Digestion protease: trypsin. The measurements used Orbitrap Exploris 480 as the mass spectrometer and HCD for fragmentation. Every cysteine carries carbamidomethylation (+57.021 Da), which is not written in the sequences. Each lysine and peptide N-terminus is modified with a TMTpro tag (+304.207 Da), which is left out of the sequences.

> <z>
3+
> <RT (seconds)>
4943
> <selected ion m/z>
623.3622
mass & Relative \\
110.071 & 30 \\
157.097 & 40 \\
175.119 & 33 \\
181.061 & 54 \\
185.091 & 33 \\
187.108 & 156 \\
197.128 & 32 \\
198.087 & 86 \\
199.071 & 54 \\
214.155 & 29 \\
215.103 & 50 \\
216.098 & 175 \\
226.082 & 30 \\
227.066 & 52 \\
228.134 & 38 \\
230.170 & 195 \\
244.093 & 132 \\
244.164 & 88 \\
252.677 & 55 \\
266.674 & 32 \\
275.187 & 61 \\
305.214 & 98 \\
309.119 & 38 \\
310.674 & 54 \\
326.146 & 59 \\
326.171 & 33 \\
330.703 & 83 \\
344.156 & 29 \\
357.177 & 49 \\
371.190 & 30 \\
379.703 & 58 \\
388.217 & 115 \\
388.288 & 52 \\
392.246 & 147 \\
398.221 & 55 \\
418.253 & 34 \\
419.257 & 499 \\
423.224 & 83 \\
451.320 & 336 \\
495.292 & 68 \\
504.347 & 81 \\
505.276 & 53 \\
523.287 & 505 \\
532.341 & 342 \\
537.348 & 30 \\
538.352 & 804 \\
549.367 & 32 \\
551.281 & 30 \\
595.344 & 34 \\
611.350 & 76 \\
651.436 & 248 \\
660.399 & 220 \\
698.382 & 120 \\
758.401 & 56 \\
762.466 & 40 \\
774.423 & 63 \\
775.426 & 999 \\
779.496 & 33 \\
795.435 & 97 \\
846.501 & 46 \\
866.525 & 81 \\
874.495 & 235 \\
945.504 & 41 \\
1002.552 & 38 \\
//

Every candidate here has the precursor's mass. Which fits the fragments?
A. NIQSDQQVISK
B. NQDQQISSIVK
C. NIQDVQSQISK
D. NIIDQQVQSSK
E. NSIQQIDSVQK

NIQDVQSQISK, candidate C.

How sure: near certain
Marked peaks: {"451.32": "y1", "538.35": "y2", "651.44": "y3", "779.50": "y4", "866.53": "y5", "419.26": "b1", "532.34": "b2", "660.40": "b3", "775.43": "b4", "874.50": "b5", "1002.55": "b6", "762.47": "y4-NH3", "758.40": "b4-NH3", "504.35": "a2", "846.50": "a5", "187.11": "int DV-CO", "198.09": "int QS-H2O", "215.10": "int DV", "216.10": "int QS", "228.13": "int VQ", "244.09": "int QD", "326.15": "int QSQ-H2O", "344.16": "int QSQ", "357.18": "int IQD", "305.21": "whole tag"}